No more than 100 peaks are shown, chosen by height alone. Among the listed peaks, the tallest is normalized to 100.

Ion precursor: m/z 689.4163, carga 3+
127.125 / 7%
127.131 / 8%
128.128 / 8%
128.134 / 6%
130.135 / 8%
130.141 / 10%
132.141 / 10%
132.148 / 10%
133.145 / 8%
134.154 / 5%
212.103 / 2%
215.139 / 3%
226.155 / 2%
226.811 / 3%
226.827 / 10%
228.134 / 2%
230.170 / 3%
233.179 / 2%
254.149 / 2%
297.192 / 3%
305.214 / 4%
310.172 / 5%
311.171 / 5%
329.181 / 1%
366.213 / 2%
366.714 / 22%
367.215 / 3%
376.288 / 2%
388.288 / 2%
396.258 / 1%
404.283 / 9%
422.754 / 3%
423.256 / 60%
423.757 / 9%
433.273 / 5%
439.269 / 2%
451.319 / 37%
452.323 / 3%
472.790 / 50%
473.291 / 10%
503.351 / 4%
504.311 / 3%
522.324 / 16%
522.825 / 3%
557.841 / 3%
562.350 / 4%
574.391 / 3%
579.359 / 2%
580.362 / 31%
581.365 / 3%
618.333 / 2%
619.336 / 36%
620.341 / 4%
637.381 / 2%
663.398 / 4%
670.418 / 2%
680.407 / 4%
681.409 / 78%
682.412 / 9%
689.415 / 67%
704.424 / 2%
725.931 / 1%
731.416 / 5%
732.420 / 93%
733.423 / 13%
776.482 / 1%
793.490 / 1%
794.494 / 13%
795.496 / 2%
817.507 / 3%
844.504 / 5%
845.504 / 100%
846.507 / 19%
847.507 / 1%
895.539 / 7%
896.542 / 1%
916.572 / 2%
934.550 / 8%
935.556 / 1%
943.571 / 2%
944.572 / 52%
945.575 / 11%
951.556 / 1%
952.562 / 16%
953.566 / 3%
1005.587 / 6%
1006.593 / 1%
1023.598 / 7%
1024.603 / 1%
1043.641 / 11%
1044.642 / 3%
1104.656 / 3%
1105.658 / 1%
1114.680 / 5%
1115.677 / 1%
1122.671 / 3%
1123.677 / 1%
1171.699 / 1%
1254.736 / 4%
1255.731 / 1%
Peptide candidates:
1. (+304.21)-QADLLVVAGTITEK(+304.21) - 0.99
Formula: C80[13C]14H162N18[15N]4O28
Precursor mass error: -0.4 ppm
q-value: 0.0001
Source protein: NADH-quinone oxidoreductase subunit B (nuoB, Q6MIR4)
Organism: Bdellovibrio bacteriovorus
Residues the ladder does not order: none
Annotation: 845.504 b5, 732.420 b4, 681.409 y3, 689.415 precursor^3+, 944.572 b6, 451.319 y1, 619.336 b3, 580.362 y2, 846.507 b5 13C, 952.562 y6, 733.423 b4 13C, 794.494 y4, 1043.641 b7, 945.575 b6 13C, 132.141 reporter ion, 130.141 reporter ion, 132.148 reporter ion, 682.412 y3 13C, 133.145 reporter ion, 128.128 reporter ion, 130.135 reporter ion, 934.550 y6-H2O, 127.131 reporter ion, 1023.598 y7, 895.539 y5, 127.125 reporter ion, 1005.587 y7-H2O, 128.134 reporter ion, 433.273 b1, 134.154 reporter ion, 1114.680 b8, 305.214 cleaved tag, 1254.736 b10-H2O, 562.350 y2-H2O, 663.398 y3-H2O, 620.341 b3 13C, 1122.671 y8, 581.365 y2 13C, 817.507 a5, 1104.656 y8-H2O, 504.311 b2, 953.566 y6 13C, 452.323 y1 13C, 1044.642 b7 13C, 215.139 TI internal, 916.572 a6, 795.496 y4 13C, 704.424 a4, 439.269 y5-H2O^2+, 228.134 VAG internal, 896.542 y5 13C, 1006.593 y7-H2O 13C, 329.181 VAGT internal, 1171.699 b9, 935.556 y6-H2O 13C, 776.482 y4-H2O, 1115.677 b8 13C, 1255.731 b10-H2O 13C, 1024.603 y7 13C, 1105.658 y8-H2O 13C, 1123.677 y8 13C, 847.507 b5 13C2

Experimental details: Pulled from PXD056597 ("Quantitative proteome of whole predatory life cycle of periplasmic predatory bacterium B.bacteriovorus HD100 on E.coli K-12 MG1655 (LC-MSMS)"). Species of origin: Bdellovibrio bacteriovorus HD100. Recorded for this sample: strain: HD100 and K-12 MG1655; material: cell pellet; genotype: wild type; medium: Ca/HEPES buffer. The sample was digested using trypsin. Run on Orbitrap Fusion Lumos.